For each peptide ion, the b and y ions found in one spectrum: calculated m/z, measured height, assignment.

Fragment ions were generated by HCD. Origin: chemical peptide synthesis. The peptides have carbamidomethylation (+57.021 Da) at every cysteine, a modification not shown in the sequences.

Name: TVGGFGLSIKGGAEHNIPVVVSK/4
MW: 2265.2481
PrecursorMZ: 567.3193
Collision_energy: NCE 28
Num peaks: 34
147.1128 1 y1+
201.1234 15 b2+
234.1448 4 y2+
258.1448 1 b3+
314.7050 1 y6++
333.2133 2 y3+
432.2816 1 y4+
471.2491 1 b15+++
496.7980 2 y9++
509.2634 1 b16+++
519.2562 1 b6+
545.6457 1 y16+++
561.3193 1 y10++
573.3193 1 b13++
583.3403 1 y17+++
602.3475 4 y18+++
625.3486 1 y12++
628.4028 10 y6+
632.3402 1 b7+
651.3703 4 y19+++
653.8593 2 y13++
670.3774 4 y20+++
689.3846 100 y21+++
706.3701 2 b15++
717.9068 1 y14++
722.4074 4 y22+++
741.4869 2 y7+
774.4489 1 y15++
817.9648 5 y16++
855.5298 2 y8+
868.4600 1 b18++
874.5069 1 y17++
903.0176 2 y18++
917.9941 1 b19++

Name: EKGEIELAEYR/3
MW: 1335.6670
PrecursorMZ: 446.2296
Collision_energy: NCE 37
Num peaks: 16
175.1190 43 y1+
258.1448 12 b2+
269.6346 1 y4++
279.1501 5 b5++
315.1663 7 b3+
338.1823 100 y2+
444.2089 14 b4+
467.2249 44 y3+
538.2620 96 y4+
540.2720 5 y9++
557.2930 8 b5+
604.3195 1 y10++
651.3461 41 y5+
686.3356 6 b6+
780.3887 5 y6+
799.4196 1 b7+

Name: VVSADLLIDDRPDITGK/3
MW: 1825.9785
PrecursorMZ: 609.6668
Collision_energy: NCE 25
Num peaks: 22
147.1128 2 y1+
199.1441 20 b2+
204.1343 1 y2+
286.1761 3 b3+
305.1819 1 y3+
357.2133 1 b4+
418.2660 1 y4+
451.2405 2 y8++
472.2402 1 b5+
565.2960 3 y10++
621.8381 4 y11++
630.3457 2 y6+
678.3801 4 y12++
735.8936 8 y13++
771.4121 7 y14++
786.4468 1 y7+
814.9282 100 y15++
864.4623 9 y16++
901.4738 1 y8+
1016.5007 2 y9+
1129.5848 2 y10+
1242.6688 1 y11+

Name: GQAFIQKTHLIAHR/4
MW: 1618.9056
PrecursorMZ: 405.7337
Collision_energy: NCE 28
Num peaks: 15
175.1190 50 y1+
186.0873 61 b2+
312.1779 24 y2+
383.2150 94 y3+
387.2189 31 b7++
406.2473 95 y10+++
424.2485 15 y7++
455.2701 54 y11+++
478.9491 100 y12+++
488.2960 37 y8++
496.2990 67 y4+
552.3253 58 y9++
608.8673 87 y10++
609.3831 87 y5+
682.4015 18 y11++